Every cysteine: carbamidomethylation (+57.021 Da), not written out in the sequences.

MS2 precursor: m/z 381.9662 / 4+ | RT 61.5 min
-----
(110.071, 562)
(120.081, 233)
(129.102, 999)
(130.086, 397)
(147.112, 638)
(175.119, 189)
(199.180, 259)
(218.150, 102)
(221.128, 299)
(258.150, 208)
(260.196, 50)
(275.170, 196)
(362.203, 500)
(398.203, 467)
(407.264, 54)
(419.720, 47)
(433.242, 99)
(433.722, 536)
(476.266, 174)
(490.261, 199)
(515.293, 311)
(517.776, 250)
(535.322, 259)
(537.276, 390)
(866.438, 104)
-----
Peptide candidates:
1. TKLEGEHAILASGAK (prob. 0.99)
Elemental formula: C66H113N19O22
Explained intensity: 64%
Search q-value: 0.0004
Source protein: dTDP-4-dehydrorhamnose reductase (rfbD, Q88LZ2)
Measured neutral mass: 1523.836 Da
Fragment ions: 147.11 y1+, 218.15 y2+, 275.17 y3+, 362.20 y4+, 433.24 y5+, 398.20 b7++, 866.44 b8+, 433.72 b8++, 490.26 b9++, 129.10 y1-H2O+, 130.09 y1-NH3+, 110.07 immonium H

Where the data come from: Species: Pseudomonas putida KT2440. Sample details: strain: PaW85 (KT2440 isogenic); material: whole cells; genotype: truA deletion; medium: M9 glucose + casamino acids; time: mid-log phase. Peptides were generated by digestion with trypsin. The measurements were made on LTQ Orbitrap XL.